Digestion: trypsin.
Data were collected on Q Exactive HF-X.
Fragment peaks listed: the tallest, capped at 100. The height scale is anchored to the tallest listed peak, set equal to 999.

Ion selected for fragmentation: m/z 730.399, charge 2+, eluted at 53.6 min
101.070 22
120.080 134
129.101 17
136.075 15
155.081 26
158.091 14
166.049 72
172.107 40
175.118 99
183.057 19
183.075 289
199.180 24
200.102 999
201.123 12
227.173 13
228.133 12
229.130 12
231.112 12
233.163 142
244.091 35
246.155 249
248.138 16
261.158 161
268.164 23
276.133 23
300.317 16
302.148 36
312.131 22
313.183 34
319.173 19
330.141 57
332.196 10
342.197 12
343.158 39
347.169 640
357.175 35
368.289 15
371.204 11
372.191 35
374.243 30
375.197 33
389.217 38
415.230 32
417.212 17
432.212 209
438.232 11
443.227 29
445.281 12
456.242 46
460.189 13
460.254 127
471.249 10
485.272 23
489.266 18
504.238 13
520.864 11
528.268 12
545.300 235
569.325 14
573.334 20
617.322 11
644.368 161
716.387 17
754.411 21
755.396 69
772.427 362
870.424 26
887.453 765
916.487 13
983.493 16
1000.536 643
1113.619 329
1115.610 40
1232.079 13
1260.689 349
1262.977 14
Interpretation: AQFLIDQVLGEAR (confident, 99%)
Elemental formula: C65H106N18O20
Calculated mass: 1458.7831 Da
Matched intensity: 88%
Backbone bonds with an ion: 10 of 12
Precursor neutral mass: 1458.783 Da
Order taken from the database: A1-Q2, L9-G10
Marked peaks: 175.118: y1 | 246.155: y2 | 375.197: y3 | 545.300: y5 | 644.368: y6 | 772.427: y7 | 887.453: y8 | 1000.536: y9 | 1113.619: y10 | 1260.689: y11 | 200.102: b2 | 347.169: b3 | 460.254: b4 | 573.334: b5 | 158.091: y1-NH3 | 229.130: y2-NH3 | 754.411: y7-H2O | 755.396: y7-NH3 | 870.424: y8-NH3 | 183.075: b2-NH3 | 330.141: b3-NH3 | 443.227: b4-NH3 | 172.107: a2 | 319.173: a3 | 199.180: internal-LI-CO | 227.173: internal-LI | 228.133: internal-QV | 233.163: internal-FL-CO | 244.091: internal-DQ | 248.138: internal-QF-CO | 261.158: internal-FL | 276.133: internal-QF | 343.158: internal-DQV | 357.175: internal-IDQ | 374.243: internal-FLI | 389.217: internal-QFL | 456.242: internal-IDQV | 489.266: internal-FLID | 101.070: Imm-Q | 120.080: Imm-F